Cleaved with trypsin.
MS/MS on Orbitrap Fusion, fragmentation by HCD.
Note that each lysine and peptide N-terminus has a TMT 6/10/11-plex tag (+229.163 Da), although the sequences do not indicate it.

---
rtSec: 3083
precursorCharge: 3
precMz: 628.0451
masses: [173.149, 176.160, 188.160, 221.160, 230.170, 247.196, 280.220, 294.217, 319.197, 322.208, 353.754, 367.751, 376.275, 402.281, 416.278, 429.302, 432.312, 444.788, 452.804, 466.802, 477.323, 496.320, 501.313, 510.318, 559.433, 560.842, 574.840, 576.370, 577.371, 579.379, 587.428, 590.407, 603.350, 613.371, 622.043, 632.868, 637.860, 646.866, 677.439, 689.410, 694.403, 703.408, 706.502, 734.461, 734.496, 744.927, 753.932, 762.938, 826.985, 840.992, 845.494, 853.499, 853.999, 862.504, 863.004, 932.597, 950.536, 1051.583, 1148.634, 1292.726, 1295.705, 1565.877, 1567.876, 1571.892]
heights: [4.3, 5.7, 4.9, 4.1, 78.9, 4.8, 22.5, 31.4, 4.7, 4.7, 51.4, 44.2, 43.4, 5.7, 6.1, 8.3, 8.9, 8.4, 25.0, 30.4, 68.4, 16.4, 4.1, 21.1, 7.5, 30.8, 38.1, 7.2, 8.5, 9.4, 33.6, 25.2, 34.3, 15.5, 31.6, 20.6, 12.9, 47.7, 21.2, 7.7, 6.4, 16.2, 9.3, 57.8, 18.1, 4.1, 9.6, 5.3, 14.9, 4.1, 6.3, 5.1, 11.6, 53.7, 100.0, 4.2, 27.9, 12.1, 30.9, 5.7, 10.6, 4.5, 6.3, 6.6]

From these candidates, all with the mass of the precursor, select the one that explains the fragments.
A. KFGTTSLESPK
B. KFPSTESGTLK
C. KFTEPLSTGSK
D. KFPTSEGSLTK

Answer: D
Ion matches (b and y): 9 for A, 16 for B, 8 for C and 23 for D.

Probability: 99%
Fragment annotation: 230.170 [cleaved tag]; 294.217 [b(1) 2+]; 367.751 [b(2) 2+]; 376.275 [y(1)]; 416.278 [b(3) 2+]; 466.802 [b(4) 2+]; 477.323 [y(2)]; 501.313 [b(5)-H2O 2+]; 510.318 [b(5) 2+]; 559.433 [a(1)]; 574.840 [b(6) 2+]; 587.428 [b(1)]; 590.407 [y(3)]; 603.350 [b(7) 2+]; 622.043 [prec-H2O 3+]; 637.860 [b(8)-H2O 2+]; 646.866 [b(8) 2+]; 677.439 [y(4)]; 694.403 [b(9)-H2O 2+]; 703.408 [b(9) 2+]; 706.502 [a(2)]; 734.461 [y(5)]; 734.496 [b(2)]; 744.927 [b(10)-H2O 2+]; 753.932 [b(10) 2+]; 845.494 [y(6)-H2O]; 932.597 [b(4)]; 950.536 [y(7)]; 1051.583 [y(8)]; 1148.634 [y(9)]; 1292.726 [b(8)]; 1295.705 [y(10)]